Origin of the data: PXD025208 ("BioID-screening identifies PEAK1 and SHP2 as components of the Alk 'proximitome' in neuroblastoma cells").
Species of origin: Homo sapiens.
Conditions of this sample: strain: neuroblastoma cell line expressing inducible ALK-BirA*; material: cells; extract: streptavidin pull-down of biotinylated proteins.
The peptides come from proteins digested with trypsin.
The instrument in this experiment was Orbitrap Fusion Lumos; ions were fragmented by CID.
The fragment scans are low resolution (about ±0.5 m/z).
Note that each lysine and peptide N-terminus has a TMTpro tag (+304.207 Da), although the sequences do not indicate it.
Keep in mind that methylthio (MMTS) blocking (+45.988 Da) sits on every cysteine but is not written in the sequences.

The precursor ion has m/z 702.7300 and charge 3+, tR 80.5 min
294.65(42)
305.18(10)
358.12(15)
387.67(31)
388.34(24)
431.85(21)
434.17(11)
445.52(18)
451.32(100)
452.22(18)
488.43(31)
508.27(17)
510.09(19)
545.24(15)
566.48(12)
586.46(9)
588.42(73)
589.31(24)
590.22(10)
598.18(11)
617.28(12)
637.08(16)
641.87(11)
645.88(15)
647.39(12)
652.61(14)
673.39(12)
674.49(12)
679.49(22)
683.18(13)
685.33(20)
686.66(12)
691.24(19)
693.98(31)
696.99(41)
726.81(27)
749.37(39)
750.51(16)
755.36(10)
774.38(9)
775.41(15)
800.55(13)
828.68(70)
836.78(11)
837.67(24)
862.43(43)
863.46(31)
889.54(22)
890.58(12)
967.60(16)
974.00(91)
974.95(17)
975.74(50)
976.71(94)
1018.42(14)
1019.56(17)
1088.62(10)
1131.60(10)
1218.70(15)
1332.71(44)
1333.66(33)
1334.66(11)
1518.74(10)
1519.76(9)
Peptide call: ESVELLLEDWHK
Confidence: 99%
PTMs: only the fixed ones
Molecular formula: C84[13C]14H154N18[15N]4O28
Calculated mass: 2105.1654 Da
Error: +1.3 ppm
Share of listed intensity explained: 50%
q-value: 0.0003
Protein match: Nesprin-2 (SYNE2, Q8WXH0)
Protein positions: 513-524
Protein's organism: Homo sapiens
Measured neutral mass: 2105.168 Da
Order taken from the database: S2-E4
Peak identities: 451.32 [y1], 588.42 [y2], 828.68 [b11++], 1332.71 [b9], 862.43 [b5], 294.65 [y2++], 696.99 [precursor-H2O+++], 749.37 [b4], 1333.66 [b9 iso1], 488.43 [b6++], 387.67 [y3++], 589.31 [y2 iso1], 889.54 [y4], 679.49 [y8++], 431.85 [b5++], 445.52 [y4++], 452.22 [y1 iso1], 750.51 [b4 iso1], 1018.42 [y5], 890.58 [y4 iso1], 566.48 [y6++], 434.17 [b1], 1518.74 [b10], 1088.62 [b7], 1131.60 [y6], 1519.76 [b10 iso1], 774.38 [y3]